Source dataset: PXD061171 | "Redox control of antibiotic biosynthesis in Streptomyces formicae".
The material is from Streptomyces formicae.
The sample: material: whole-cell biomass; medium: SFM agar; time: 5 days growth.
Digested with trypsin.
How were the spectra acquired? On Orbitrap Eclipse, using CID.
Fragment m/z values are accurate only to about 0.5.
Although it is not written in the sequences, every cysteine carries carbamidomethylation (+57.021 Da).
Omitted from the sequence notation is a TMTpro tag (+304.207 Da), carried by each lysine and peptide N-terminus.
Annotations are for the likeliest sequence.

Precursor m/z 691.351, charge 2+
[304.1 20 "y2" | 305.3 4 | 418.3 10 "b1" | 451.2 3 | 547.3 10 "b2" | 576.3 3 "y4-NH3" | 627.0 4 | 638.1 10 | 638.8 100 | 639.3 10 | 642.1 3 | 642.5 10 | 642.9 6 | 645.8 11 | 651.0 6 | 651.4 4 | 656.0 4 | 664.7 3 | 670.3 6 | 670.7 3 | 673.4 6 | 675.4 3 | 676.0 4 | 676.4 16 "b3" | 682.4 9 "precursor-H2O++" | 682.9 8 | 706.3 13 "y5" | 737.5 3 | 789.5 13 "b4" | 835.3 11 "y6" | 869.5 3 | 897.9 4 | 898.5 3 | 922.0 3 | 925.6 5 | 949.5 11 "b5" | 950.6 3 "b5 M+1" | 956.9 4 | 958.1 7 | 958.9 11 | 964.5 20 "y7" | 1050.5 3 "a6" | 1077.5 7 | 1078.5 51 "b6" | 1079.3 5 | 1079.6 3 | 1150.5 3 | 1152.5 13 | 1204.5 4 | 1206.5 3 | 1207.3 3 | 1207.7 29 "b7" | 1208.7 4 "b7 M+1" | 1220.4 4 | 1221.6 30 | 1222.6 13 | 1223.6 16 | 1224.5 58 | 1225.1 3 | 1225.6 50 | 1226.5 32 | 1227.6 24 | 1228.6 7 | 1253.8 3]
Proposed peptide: LEELCEER
Conf.: confident, 99%
PTMs: only the fixed ones | Monoisotopic mass: 1380.6880 Da | Matched intensity: 30% | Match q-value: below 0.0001 | Protein match: DUF3109 family protein (KY5_4512c, A0A291QCL1) | Residues: 254-261 | Order taken from the database: none